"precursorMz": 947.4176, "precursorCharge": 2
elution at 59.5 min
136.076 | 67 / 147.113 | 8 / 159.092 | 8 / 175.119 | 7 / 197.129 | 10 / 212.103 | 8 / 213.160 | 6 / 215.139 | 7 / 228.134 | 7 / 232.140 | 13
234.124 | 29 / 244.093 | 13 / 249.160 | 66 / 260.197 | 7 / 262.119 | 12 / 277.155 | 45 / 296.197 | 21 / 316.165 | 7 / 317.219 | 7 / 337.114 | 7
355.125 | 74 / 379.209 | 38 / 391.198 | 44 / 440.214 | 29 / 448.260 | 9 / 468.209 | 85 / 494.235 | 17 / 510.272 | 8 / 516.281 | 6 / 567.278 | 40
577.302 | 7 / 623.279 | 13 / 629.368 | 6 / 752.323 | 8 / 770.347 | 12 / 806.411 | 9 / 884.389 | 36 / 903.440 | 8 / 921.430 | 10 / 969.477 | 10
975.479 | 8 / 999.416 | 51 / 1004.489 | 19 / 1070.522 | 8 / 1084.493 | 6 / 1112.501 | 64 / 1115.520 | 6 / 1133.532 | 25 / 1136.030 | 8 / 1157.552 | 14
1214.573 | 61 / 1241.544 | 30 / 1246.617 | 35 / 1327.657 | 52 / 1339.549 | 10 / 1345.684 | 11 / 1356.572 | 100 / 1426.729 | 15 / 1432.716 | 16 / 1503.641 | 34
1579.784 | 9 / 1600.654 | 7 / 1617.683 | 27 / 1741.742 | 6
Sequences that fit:
* YLNFN[Deamidated]EIDNFEDFGR, probability 99%
Modifications: deamidation on N5
Chemical formula: C86H116N20O29
Precursor mass error: -0.6 ppm
Share of listed intensity explained: 51%
Cleavages seen: 13 of 14
Protein: Aconitate hydratase B (acnB, P74582)
Location: 833-847
Species: Synechocystis sp.
Measured neutral mass: 1892.821 Da
Order taken from the database: Y1-L2
Ions assigned:
136.076,immonium Y
175.119,y1
228.134,internal-LN
232.140,y2
234.124,internal-NF-28
249.160,a2
262.119,internal-NF
277.155,b2
379.209,y3
391.198,b3
494.235,y4
623.279,y5
752.323,y12^2+
770.347,y6
884.389,y7
999.416,y8
1112.501,y9
1241.544,y10
1339.549,y11-17
1356.572,y11
1503.641,y12
1600.654,y13-17
1617.683,y13

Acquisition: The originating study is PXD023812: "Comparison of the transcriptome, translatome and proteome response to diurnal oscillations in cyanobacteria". Sample organism: Synechocystis sp. PCC 6803 substr. GT-I. Sample details: strain: PCC 6803 substrain GT-I; material: cells; medium: BG-11; setting: turbidostat photobioreactor, artificial day-night light regime, 7% CO2. Digestion protease: trypsin. Instrument: Q Exactive HF, HCD.